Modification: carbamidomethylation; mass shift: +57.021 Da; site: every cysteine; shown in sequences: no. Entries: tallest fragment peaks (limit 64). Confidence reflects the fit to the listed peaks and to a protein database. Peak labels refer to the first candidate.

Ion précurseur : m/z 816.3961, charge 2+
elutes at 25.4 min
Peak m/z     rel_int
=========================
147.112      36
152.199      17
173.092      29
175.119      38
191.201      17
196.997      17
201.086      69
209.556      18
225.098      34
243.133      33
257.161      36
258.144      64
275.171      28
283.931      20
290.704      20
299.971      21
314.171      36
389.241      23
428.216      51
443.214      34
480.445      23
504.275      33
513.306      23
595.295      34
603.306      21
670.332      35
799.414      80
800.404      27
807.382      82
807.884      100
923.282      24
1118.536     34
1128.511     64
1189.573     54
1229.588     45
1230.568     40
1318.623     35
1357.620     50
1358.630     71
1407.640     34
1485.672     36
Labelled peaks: 147.11 (y1) | 173.09 (a2) | 201.09 (b2) | 243.13 (int LE) | 257.16 (y2-H2O) | 258.14 (y2-NH3) | 275.17 (y2) | 314.17 (b3) | 443.21 (b4) | 504.28 (y4) | 595.30 (y10²⁺) | 807.38 (prec-H2O²⁺) | 807.88 (prec-NH3²⁺) | 1118.54 (y9) | 1128.51 (b10) | 1189.57 (y10) | 1318.62 (y11) | 1357.62 (b12) | 1358.63 (b12 M+1) | 1485.67 (b13)
Top hit: EALEAAEREETQQK (confident, 98%)
PTMs: none | Elemental formula: C66H110N20O28 | Theoretical neutral mass: 1630.7798 Da | Intensity explained: 61% | Bond coverage: 7 of 13 | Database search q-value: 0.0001 | From protein: Homer protein homolog 3 (HOMER3, Q9NSC5) | Location: 283-296 | Species: Homo sapiens | Precursor neutral mass: 1630.778 Da | Order not fixed by the main ion series: E1-A2, A6-E10, T11-Q12

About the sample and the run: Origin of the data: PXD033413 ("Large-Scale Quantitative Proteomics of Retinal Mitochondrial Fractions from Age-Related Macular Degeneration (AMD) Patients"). The analysed material came from Homo sapiens. Sample details: material: retinal pigment epithelium, organelle-enriched fraction; clinical group: early AMD (Minnesota Grading System stage 2). Proteolysis: trypsin. Analysis was carried out on Orbitrap Fusion Lumos.